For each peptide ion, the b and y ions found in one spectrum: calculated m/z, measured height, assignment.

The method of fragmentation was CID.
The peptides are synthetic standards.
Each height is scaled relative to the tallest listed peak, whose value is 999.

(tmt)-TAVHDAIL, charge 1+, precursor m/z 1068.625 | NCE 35
331.218|20(b_1) 402.255|60(b_2) 501.323|170(b_3) 568.309|30(y_5) 638.382|130(b_4)
667.377|20(y_6) 738.414|20(y_7) 753.409|689(b_5) 824.446|539(b_6) 937.530|999(b_7)

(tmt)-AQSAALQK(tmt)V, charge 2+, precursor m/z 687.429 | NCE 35
301.207|170(b_1) 358.747|20(y_4(2+)) 429.266|180(b_2) 429.784|60(y_6(2+)) 473.300|50(y_7(2+))
475.344|210(y_2) 516.298|370(b_3) 537.329|50(y_8(2+)) 587.335|290(b_4) 603.403|210(y_3)
628.890|999(b_8(2+)) 658.372|330(b_5) 716.487|230(y_4) 771.456|230(b_6) 787.524|250(y_5)
858.561|180(y_6) 899.515|190(b_7) 945.593|250(y_7) 1073.652|230(y_8)

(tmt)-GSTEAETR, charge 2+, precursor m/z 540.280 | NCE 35
175.119|70(y_1) 276.167|689(y_2) 287.192|20(b_1) 374.224|20(b_2) 475.271|40(b_3)
476.246|230(y_4) 604.314|270(b_4) 605.289|80(y_5) 675.351|150(b_5) 706.337|20(y_6)
793.369|20(y_7) 804.394|999(b_6) 905.441|100(b_7)

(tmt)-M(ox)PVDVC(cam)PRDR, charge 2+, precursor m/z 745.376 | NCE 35
290.146|50(y_2) 377.206|166(b_1) 401.703|67(y_6(2+)) 459.217|17(y_7(2+)) 474.258|17(b_2)
508.751|33(y_8(2+)) 543.300|50(y_4) 557.277|67(y_9(2+)) 573.327|50(b_3) 600.807|50(b_8(2+))
658.320|999(b_9(2+)) 688.354|882(b_4) 703.330|133(y_5) 787.422|33(b_5) 802.399|633(y_6)
917.426|33(y_7) 947.453|50(b_6) 1016.494|33(y_8) 1113.547|150(y_9) 1200.607|50(b_8)
1315.634|583(b_9)

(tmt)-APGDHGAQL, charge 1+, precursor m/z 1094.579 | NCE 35
525.278|100(y_5) 570.308|649(b_4) 640.305|10(y_6) 697.326|20(y_7) 707.367|100(b_5)
764.389|50(b_6) 794.379|999(y_8) 835.426|130(b_7) 963.485|230(b_8)

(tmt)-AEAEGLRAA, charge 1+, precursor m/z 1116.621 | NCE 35
430.250|220(b_2) 487.299|649(y_5) 501.287|100(b_3) 616.341|70(y_6) 630.330|230(b_4)
687.351|999(b_5) 800.435|310(b_6) 816.421|40(y_8) 956.536|839(b_7) 1027.573|519(b_8)

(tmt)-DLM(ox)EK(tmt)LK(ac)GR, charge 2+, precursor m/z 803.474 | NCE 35
232.140|10(y_2) 345.197|210(b_1) 402.246|50(y_3) 436.798|100(y_5(2+)) 458.281|80(b_2)
501.319|50(y_6(2+)) 515.330|80(y_4) 546.312|40(b_5(2+)) 574.837|10(y_7(2+)) 602.854|40(b_6(2+))
605.317|30(b_3) 631.379|999(y_8(2+)) 687.907|80(b_7(2+)) 716.418|739(b_8(2+)) 734.359|340(b_4)
872.588|440(y_5) 1001.630|130(y_6) 1091.617|50(b_5) 1148.666|30(y_7) 1204.701|30(b_6)
1261.750|160(y_8) 1374.807|40(b_7) 1431.828|200(b_8)

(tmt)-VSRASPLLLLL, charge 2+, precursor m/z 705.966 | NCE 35
245.186|20(y_2) 470.793|50(b_7(2+)) 471.354|30(y_4) 527.335|250(b_8(2+)) 572.372|10(b_3)
583.877|689(b_9(2+)) 584.438|659(y_5) 640.419|999(b_10(2+)) 643.409|10(b_4) 730.441|30(b_5)
940.578|40(b_7) 1053.662|100(b_8) 1082.693|20(y_10) 1166.746|100(b_9)

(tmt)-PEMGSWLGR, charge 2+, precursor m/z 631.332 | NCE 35
232.140|77(y_2) 345.224|115(y_3) 456.266|999(b_2) 531.304|230(y_4) 587.306|384(b_3)
618.336|307(y_5) 644.328|269(b_4) 675.357|423(y_6) 731.360|461(b_5) 806.398|960(y_7)
917.439|730(b_6) 935.440|115(y_8) 1030.523|500(b_7) 1087.544|653(b_8)

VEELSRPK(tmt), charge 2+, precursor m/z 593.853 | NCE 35
229.118|50(b_2) 358.161|90(b_3) 358.734|20(y_4(2+)) 376.276|90(y_1) 406.219|20(b_7(2+))
415.276|370(y_5(2+)) 471.245|200(b_4) 473.328|559(y_2) 479.798|999(y_6(2+)) 544.319|110(y_7(2+))
558.277|110(b_5) 629.430|20(y_3) 714.378|170(b_6) 716.462|60(y_4) 811.431|50(b_7)
829.546|60(y_5) 958.588|50(y_6)